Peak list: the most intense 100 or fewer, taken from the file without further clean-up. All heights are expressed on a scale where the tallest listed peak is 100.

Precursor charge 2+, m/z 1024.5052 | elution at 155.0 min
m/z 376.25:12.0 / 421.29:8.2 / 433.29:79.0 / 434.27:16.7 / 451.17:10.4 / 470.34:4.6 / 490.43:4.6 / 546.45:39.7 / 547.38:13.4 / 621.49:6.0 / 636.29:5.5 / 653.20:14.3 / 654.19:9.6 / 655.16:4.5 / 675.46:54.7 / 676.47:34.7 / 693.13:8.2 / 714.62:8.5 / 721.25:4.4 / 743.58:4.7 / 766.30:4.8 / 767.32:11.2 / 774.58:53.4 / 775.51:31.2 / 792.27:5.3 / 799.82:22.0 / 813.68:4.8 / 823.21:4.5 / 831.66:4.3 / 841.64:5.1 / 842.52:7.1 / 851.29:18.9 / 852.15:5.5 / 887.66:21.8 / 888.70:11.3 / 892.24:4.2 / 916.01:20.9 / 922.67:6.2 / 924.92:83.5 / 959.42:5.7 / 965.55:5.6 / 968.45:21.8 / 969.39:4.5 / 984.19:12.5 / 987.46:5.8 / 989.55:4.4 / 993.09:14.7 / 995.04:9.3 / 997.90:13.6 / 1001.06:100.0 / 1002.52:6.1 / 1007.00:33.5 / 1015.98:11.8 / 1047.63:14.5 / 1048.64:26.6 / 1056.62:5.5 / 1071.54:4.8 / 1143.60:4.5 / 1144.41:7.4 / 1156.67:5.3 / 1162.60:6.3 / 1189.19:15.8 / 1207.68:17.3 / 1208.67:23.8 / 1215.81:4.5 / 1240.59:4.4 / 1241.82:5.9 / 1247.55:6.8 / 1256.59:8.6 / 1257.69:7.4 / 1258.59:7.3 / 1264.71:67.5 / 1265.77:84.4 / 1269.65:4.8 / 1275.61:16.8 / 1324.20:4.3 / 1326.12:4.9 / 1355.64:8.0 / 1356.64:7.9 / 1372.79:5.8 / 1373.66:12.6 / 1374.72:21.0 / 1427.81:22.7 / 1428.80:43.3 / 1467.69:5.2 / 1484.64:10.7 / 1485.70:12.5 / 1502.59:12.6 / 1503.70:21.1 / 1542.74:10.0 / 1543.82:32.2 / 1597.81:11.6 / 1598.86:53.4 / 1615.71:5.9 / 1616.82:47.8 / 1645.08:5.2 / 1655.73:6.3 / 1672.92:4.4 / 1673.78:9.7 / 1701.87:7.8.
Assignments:
* 376.25 = y(1)
* 433.29 = y(2)
* 434.27 = y(2) 13C
* 546.45 = y(3)
* 547.38 = y(3) 13C
* 675.46 = y(4)
* 714.62 = y(10)++
* 766.30 = b(7)-H2O
* 774.58 = y(5)
* 775.51 = y(5) 13C
* 851.29 = y(13)++
* 887.66 = y(6)
* 888.70 = y(6) 13C
* 924.92 = y(14)++
* 1047.63 = y(7)
* 1143.60 = b(10)-H2O
* 1207.68 = y(8)
* 1256.59 = b(11)-H2O
* 1257.69 = b(11)-H2O 13C
* 1264.71 = y(9)
* 1355.64 = b(12)-H2O
* 1373.66 = b(12)
* 1427.81 = y(10)
* 1484.64 = b(13)-H2O
* 1502.59 = b(13)
* 1542.74 = y(11)
* 1597.81 = b(14)-H2O
* 1615.71 = b(14)
* 1672.92 = b(15)
Candidates:
  ISFGTDYGC[Carbamidomethyl]C[Carbamidomethyl]IVELGK[TMT6plex], confident, 99%
Modified residues: carbamidomethylation on C9, carbamidomethylation on C10 and a TMT 6/10/11-plex tag on K16
Formula: C87[13C]4H143N20[15N]O28S2
Calculated monoisotopic mass: 2046.9957 Da
Precursor mass error: +0.1 ppm
Share of listed intensity explained: 40%
Protein: Exosome complex component RRP45 (EXOSC9, Q06265)
Location: 37-52
Stretches of unproven order: I1-S2, G4-T5

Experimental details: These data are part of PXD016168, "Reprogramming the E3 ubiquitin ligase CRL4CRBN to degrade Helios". Sampled organism(s): Homo sapiens. Recorded for this sample: run type: fraction series; strain: Jurkat; material: cells; health: T-cell acute lymphoblastic leukemia cell line; time: 4 hours; tmt channels: vehicle (DMSO) x3, ALV1 1 µM, ALV2 1 µM; fraction: 10. Proteolysis was carried out with trypsin. Note that the data were acquired on Orbitrap Fusion Lumos with CID fragmentation. Fragments were measured at unit resolution, so match them within 0.5 m/z.